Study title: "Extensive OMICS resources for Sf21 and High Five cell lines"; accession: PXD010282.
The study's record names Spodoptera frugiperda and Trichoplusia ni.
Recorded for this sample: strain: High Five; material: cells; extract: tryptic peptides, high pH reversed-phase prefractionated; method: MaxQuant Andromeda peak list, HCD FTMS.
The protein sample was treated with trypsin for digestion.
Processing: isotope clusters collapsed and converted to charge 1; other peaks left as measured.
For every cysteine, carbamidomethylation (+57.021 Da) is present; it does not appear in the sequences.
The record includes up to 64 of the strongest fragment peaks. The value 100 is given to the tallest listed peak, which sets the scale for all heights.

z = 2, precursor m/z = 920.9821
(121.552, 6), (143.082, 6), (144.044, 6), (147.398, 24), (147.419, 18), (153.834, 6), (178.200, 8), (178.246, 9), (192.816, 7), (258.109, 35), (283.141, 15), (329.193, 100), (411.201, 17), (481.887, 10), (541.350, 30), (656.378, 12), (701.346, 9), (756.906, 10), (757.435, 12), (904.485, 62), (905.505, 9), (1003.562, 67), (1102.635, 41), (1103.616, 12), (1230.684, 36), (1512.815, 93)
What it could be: {"AADAPGQQVVFTDLVPGR": "confident"}
Precursor error: +0.9 ppm | Source protein: protein-tyrosine-phosphatase (LOC113508568, A0A7E5X2Q1) | Position in protein: 880-897 | Protein's organism: Trichoplusia ni | Precursor neutral mass: 1839.950 Da | Order taken from the database: P5-Q7, L14-V15, P16-R18
Fragment annotation:
* 143.082 = b2
* 258.109 = b3
* 283.141 = int(PGQ)
* 329.193 = y3
* 411.201 = int(PGQQ)
* 541.350 = y5
* 656.378 = y6
* 756.906 = y14^2
* 757.435 = y7
* 904.485 = y8
* 1003.562 = y9
* 1102.635 = y10
* 1230.684 = y11
* 1512.815 = y14